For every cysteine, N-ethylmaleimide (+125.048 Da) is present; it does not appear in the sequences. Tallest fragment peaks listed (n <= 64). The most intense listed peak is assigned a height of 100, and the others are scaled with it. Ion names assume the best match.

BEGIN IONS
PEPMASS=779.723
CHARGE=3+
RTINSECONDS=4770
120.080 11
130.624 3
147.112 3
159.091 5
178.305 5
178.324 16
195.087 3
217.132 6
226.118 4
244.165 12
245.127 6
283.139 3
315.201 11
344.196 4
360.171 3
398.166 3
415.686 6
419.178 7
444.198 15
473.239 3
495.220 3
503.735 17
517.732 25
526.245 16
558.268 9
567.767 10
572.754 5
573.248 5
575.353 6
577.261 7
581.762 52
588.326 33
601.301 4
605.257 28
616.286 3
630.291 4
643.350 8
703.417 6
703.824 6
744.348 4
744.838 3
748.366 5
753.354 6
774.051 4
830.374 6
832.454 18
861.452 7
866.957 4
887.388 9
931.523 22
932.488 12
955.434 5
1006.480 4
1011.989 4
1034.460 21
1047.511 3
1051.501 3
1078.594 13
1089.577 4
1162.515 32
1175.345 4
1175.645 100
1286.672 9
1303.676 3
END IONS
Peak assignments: [(147.112, "y1 +K"), (244.165, "y2 +P"), (315.201, "y3 +A"), (575.353, "y5 +FI"), (703.417, "y6 +Q"), (832.454, "y7 +E"), (931.523, "y8 +V"), (1078.594, "y9 +F"), (1175.645, "y10 +P"), (588.326, "y10^2"), (866.957, "y15^2"), (195.087, "b2 +GH"), (419.178, "b4 +SH"), (605.257, "b5 +W"), (830.374, "b7 +PQ"), (415.686, "b7^2"), (887.388, "b8 +G"), (444.198, "b8^2"), (1034.460, "b9 +F"), (517.732, "b9^2"), (1162.515, "b10 +Q"), (581.762, "b10^2"), (630.291, "b11^2 +P"), (703.824, "b12^2 +F"), (753.354, "b13^2 +V"), (955.434, "b16^2 +EQF"), (1011.989, "b17^2 +I"), (1047.511, "b18^2 +A"), (1286.672, "y11-NH3"), (643.350, "y11-H2O^2"), (572.754, "b10-H2O^2"), (573.248, "b10-NH3^2"), (744.348, "b13-H2O^2"), (744.838, "b13-NH3^2"), (577.261, "a5"), (774.051, "p-NH3^3"), (217.132, "internal-PF-CO"), (226.118, "internal-PQ"), (245.127, "internal-PF"), (283.139, "internal-PQG"), (344.196, "internal-PFV"), (473.239, "internal-PFVE"), (558.268, "internal-PQGFQ"), (601.301, "internal-PFVEQ"), (748.366, "internal-PFVEQF"), (120.080, "imm F"), (159.091, "imm W")]
Interpretation: GHSHWPQGFQPFVEQFIAPK
Confidence: 0.99
Formula: C112H153N29O27 | Monoisotopic mass: 2336.1491 Da | Bonds covered: 16 of 19

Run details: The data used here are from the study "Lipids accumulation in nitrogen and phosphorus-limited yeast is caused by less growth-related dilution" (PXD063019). Species in the dataset: Yarrowia lipolytica and Rhodotorula toruloides. Sample details: strain: IFO0880; material: cells; method: label-free data-dependent acquisition, Orbitrap Fusion Lumos. Protein digestion was performed with trypsin. Fragmentation = HCD.